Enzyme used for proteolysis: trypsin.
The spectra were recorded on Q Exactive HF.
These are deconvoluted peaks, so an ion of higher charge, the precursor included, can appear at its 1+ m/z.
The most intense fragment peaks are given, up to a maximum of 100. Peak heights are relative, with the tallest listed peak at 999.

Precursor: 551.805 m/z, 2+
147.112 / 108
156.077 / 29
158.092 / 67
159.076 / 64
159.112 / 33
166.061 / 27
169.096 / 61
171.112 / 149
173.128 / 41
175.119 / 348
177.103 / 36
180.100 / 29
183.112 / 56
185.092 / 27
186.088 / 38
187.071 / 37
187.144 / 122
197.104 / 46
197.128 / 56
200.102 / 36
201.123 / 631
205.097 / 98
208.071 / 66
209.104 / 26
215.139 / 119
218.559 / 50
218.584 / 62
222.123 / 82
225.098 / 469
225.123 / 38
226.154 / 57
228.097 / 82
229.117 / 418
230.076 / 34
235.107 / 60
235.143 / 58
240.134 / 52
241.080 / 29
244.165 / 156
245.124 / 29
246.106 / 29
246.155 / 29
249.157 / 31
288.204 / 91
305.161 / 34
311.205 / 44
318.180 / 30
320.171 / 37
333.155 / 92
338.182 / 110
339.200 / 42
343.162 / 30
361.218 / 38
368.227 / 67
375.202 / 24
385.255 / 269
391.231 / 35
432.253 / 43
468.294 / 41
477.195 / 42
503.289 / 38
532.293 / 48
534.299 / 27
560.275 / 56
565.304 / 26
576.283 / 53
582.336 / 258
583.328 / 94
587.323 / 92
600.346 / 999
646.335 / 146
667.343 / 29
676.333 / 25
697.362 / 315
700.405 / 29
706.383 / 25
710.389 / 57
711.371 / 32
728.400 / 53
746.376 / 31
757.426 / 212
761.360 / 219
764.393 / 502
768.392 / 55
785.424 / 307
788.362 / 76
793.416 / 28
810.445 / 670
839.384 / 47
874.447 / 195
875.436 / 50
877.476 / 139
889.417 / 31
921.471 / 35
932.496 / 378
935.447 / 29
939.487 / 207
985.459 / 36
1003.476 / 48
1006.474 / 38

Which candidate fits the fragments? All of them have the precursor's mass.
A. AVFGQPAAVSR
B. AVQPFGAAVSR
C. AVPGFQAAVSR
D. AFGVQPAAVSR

Select A (AVFGQPAAVSR). Counting the matched b and y ions gives 11 for A, 6 for B, 6 for C and 7 for D.

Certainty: 0.99
Peak identities:
m/z 158.092: y1-NH3
m/z 171.112: b2
m/z 175.119: y1
m/z 240.134: internal-PAA
m/z 245.124: y2-NH3
m/z 318.180: b3
m/z 333.155: internal-FGQ
m/z 339.200: internal-PAAV
m/z 361.218: y3
m/z 375.202: b4
m/z 432.253: y4
m/z 503.289: y5
m/z 582.336: y6-H2O
m/z 600.346: y6
m/z 710.389: y7-H2O
m/z 711.371: y7-NH3
m/z 728.400: y7
m/z 768.392: y8-NH3
m/z 785.424: y8
m/z 932.496: y9